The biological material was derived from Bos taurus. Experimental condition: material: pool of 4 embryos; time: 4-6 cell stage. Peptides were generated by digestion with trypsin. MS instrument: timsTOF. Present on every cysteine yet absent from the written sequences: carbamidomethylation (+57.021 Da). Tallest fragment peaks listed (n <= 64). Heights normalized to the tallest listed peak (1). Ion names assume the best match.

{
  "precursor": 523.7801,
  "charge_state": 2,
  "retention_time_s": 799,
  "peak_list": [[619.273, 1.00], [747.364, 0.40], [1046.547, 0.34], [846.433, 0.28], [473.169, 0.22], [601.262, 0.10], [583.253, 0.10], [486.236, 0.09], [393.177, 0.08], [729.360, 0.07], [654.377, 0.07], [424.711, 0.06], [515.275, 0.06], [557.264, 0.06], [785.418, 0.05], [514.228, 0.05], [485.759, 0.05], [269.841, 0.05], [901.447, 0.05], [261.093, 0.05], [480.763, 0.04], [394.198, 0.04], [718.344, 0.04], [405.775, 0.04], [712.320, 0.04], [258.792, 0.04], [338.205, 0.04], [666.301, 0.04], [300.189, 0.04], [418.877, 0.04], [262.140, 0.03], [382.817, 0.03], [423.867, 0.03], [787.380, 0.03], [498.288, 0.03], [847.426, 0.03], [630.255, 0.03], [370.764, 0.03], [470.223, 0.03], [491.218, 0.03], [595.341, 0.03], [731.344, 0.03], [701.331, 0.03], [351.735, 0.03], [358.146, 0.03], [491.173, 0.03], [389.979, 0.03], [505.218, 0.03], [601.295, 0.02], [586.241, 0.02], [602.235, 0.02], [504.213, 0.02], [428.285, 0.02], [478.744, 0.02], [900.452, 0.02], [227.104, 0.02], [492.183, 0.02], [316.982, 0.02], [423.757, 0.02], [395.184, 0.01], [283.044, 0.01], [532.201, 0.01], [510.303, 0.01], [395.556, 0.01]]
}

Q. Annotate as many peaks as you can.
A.
y2 262.140
b3 300.189
y3 393.177
b4 428.285
int(PEMD) 473.169
int(KPEM) 486.236
y4-H2O 504.213
y5-H2O 601.262
y5 619.273
b6 654.377
y6-H2O 729.360
y6 747.364
b7 785.418
y7 846.433
b8 900.452
precursor 1046.547

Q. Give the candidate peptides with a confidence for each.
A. SLVKPEMDK
Estimated probability: 0.99
Lower-ranked matches: none found